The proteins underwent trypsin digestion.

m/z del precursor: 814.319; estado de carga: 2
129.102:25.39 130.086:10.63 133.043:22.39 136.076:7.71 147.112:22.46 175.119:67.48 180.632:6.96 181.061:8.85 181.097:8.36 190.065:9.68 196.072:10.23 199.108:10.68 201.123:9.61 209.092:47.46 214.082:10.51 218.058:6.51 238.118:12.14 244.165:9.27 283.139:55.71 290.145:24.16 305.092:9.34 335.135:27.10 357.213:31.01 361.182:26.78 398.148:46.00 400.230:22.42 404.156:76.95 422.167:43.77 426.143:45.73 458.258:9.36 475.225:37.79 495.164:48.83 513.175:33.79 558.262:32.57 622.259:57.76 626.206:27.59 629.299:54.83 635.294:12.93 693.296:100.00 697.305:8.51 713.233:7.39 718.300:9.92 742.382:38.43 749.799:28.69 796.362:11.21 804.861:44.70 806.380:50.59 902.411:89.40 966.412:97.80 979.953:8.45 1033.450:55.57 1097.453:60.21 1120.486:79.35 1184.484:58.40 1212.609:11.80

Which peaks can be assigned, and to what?
mz,ion
175.119,y1 +R
290.145,y2 +D
361.182,y3 +A
475.225,y4 +N
622.259,y5 +M[+15.9949]
693.296,y6 +A
806.380,y7 +L
966.412,y8 +C[+57.0215]
1097.453,y9 +M
1184.484,y10 +S
749.799,y13 2+ +PGC[+57.0215]
558.262,y5-CH4SO
629.299,y6-CH4SO
742.382,y7-CH4SO
902.411,y8-CH4SO
1033.450,y9-CH4SO
1120.486,y10-CH4SO
209.092,b2-H2O
426.143,b4-H2O
513.175,b5-H2O
199.108,a2
190.065,internal GC[+57.0215]-CO
218.058,internal GC[+57.0215]
305.092,internal GC[+57.0215]S
404.156,internal AM[+15.9949]NA
133.043,imm(C(cam))

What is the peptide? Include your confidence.
* EPGC[+57.0215]SMC[+57.0215]LAM[+15.9949]NADR: 0.99

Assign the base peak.
The peak at m/z 693.296 is y6: the last 6 residues (AMNADR), charge 1+.

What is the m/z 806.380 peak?
That's y7 at m/z 806.380, in other words the last 7 residues (LAMNADR), charge 1+.